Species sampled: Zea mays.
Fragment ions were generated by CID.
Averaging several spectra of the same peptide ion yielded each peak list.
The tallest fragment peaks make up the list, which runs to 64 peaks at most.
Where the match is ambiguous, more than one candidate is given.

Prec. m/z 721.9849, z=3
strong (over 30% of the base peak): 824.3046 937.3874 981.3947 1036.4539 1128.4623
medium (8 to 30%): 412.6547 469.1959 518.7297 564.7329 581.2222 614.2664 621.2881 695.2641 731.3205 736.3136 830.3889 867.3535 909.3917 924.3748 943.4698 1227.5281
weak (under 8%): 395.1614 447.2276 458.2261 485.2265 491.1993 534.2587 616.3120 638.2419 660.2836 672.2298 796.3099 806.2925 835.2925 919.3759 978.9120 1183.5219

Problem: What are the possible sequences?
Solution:
* HAGEGEGGEIVFGGMDSSHYK (confident)

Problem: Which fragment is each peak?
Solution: 395.1614 -> b4; 412.6547 -> b9++; 447.2276 -> y3; 469.1959 -> b10++; 491.1993 -> y9++; 518.7297 -> b11++; 534.2587 -> y4; 564.7329 -> y10++; 581.2222 -> b6; 614.2664 -> y11++; 621.2881 -> y5; 638.2419 -> b7; 695.2641 -> b8; 736.3136 -> y6; 796.3099 -> a9; 806.2925 -> b9-H2O; 824.3046 -> b9; 867.3535 -> y7; 909.3917 -> a10; 919.3759 -> b10-H2O; 924.3748 -> y8; 937.3874 -> b10; 981.3947 -> y9; 1036.4539 -> b11; 1128.4623 -> y10; 1183.5219 -> b12; 1227.5281 -> y11

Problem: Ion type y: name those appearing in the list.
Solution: y3, y4, y5, y6, y7, y8, y9, y10 and y11.

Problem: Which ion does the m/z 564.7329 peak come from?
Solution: m/z 564.7329, ion y10++, the last 10 residues (FGGMDSSHYK), charge 2+.